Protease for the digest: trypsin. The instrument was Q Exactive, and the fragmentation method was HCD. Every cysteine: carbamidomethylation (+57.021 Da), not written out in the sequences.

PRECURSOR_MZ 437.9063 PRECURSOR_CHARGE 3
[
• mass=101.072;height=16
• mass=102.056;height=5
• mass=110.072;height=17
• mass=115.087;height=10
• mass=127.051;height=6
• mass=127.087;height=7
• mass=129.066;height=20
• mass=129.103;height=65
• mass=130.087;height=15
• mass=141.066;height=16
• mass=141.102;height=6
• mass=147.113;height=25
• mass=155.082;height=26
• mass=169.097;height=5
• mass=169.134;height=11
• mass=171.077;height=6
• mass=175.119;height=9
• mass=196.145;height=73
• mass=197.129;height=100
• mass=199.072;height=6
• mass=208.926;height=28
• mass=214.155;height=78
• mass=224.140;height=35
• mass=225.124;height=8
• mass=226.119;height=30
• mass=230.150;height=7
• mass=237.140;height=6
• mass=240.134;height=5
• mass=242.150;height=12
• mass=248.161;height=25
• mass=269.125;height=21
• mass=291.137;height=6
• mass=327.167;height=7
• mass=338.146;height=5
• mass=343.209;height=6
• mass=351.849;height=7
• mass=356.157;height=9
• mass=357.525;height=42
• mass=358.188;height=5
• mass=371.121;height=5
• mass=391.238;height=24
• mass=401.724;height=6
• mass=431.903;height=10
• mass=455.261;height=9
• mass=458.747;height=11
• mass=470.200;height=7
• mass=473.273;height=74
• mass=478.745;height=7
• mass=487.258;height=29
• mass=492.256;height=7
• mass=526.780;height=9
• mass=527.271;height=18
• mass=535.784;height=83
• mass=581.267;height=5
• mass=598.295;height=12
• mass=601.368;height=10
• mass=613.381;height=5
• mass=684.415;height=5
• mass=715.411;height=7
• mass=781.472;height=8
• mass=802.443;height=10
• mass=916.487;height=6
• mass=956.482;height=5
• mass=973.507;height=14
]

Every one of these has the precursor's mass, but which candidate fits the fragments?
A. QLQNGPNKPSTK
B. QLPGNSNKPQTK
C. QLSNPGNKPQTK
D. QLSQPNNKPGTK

Chosen: B (QLPGNSNKPQTK). A count of matched b and y ions gives 4 for A, 14 for B, 8 for C and 4 for D.

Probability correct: 0.99
Ions assigned: 535.78 [y10^2]; 214.16 [a2]; 473.27 [y4]; 129.10 [y1-H2O]; 357.53 [y10^3]; 224.14 [b2-H2O]; 226.12 [PQ internal]; 487.26 [y9^2]; 155.08 [PG internal]; 147.11 [y1]; 248.16 [y2]; 269.13 [PGN internal]; 527.27 [y10-NH3^2]; 101.07 [a1]; 130.09 [y1-NH3]; 973.51 [y9]; 598.30 [PGNSNK internal]; 242.15 [b2]; 458.75 [y8^2]; 431.90 [parent-H2O^3]; 601.37 [y5]; 802.44 [y7]; 526.78 [y10-H2O^2]; 455.26 [y4-H2O]; 356.16 [PGNS internal]; 225.12 [b2-NH3]; 715.41 [y6]; 478.75 [y9-NH3^2]; 127.09 [PG-CO internal]; 327.17 [PQT internal]; 230.15 [y2-H2O]; 492.26 [b5-H2O]; 470.20 [PGNSN internal]; 401.72 [y7^2]; 916.49 [y8]; 237.14 [y4^2]; 956.48 [y9-NH3]